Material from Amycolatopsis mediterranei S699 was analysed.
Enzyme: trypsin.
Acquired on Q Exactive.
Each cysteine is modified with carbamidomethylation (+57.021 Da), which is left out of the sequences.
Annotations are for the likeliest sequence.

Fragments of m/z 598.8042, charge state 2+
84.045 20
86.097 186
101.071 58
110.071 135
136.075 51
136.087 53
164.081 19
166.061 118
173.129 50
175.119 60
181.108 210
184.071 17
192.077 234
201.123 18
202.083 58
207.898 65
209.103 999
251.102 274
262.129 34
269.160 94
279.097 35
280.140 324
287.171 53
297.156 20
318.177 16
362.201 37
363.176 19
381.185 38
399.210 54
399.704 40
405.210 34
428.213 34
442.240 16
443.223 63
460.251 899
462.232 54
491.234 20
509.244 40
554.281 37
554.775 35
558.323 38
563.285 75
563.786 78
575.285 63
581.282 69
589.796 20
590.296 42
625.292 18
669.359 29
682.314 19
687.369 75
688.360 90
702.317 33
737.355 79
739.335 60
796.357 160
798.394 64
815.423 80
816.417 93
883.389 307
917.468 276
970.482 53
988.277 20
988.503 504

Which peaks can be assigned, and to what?
y1+ +R at 175.119, y4+ +PTS at 460.251, y6+ +ID at 688.360, y7+ +Q at 816.417, y8+ +T at 917.468, y9+ +A at 988.503, y10++ +H at 563.285, b2+ +AH at 209.103, b3+ +A at 280.140, b4+ +T at 381.185, b5+ +Q at 509.244, b7+ +ID at 737.355, y4-H2O+ at 442.240, y4-NH3+ at 443.223, y7-H2O++ at 399.704, y10-H2O++ at 554.281, y10-NH3++ at 554.775, b3-H2O+ at 262.129, b4-H2O+ at 363.176, b5-H2O+ at 491.234, a2+ at 181.108, precursor-H2O++ at 589.796, precursor-NH3++ at 590.296, imm(Q-NH3) at 84.045, imm(L/I) at 86.097, imm(Q) at 101.071, imm(H) at 110.071, y10++ 13C at 563.786

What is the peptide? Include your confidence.
AHATQIDPTSR
Estimated confidence: confident, 99%
Likely interfering peptide: GGSISGGGYGSGGGK, 2+, precursor 599.28. Ions: b3+ at 202.083, y4+ at 318.177, y5+ at 405.210, y6+ at 462.232, y7+ at 625.292, y8+ at 682.314, y9+ at 739.335, y10+ at 796.357, y11+ at 883.389